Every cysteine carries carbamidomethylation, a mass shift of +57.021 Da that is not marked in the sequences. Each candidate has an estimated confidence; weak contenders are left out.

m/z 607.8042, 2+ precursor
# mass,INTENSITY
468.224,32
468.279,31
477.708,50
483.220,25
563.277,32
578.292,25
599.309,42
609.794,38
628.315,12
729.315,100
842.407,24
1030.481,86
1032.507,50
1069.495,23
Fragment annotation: 729.32 [y6]; 842.41 [y7 +L]; 1030.48 [y9 +ST]; 468.22 [y4-H2O]; 563.28 [y10-H2O 2+]; 468.28 [b5-H2O]
Top hit: ALSTLNEDHSK (strong)
Modifications: none; Calculated monoisotopic mass: 1213.5939 Da; Precursor error: -0.0 ppm; Organism: Flavobacterium johnsoniae; Precursor neutral mass: 1213.594 Da; Residues the ladder does not order: A1-L2, S3-T4, N6-K11

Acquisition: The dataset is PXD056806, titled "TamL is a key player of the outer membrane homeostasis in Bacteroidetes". Sample origin: Flavobacterium johnsoniae. Recorded for this sample: medium: CYE medium. Digestion protease: trypsin. Instrument used: timsTOF Pro.